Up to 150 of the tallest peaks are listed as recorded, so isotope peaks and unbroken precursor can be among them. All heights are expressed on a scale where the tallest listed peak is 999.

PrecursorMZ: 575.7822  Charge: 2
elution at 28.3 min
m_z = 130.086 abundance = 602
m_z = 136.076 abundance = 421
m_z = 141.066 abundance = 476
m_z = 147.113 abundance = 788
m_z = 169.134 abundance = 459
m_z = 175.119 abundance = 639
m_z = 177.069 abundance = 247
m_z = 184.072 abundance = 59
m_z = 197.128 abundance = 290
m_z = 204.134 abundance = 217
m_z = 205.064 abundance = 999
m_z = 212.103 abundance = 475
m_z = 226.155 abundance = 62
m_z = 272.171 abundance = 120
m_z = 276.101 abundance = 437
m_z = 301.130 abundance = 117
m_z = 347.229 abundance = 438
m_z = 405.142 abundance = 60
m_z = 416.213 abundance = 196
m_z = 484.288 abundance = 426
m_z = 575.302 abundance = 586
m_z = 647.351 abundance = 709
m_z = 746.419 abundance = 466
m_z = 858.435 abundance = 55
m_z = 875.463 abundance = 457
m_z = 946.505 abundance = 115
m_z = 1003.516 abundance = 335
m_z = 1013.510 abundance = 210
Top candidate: M[+15.9949]GAEVYHSLK, firm
Calculated mass: 1149.5488 Da | Error: +0.9 ppm | Share of listed intensity explained: 73% | Backbone bonds with an ion: 8 of 9 | Neutral mass: 1149.550 Da
Peak assignments:
y1-NH3+ 130.086
Y immonium 136.076
b2-CH4SO+ 141.066
y1+ 147.113
a2+ 177.069
b2+ 205.064
b3-CH4SO+ 212.103
b3+ 276.101
int(YH) 301.130
y3+ 347.229
b4+ 405.142
y4+ 484.288
y5+ 647.351
y6+ 746.419
y7-NH3+ 858.435
y7+ 875.463
y8+ 946.505
y9+ 1003.516

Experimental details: Digestion of the proteins employed trypsin. Data were collected on Q Exactive.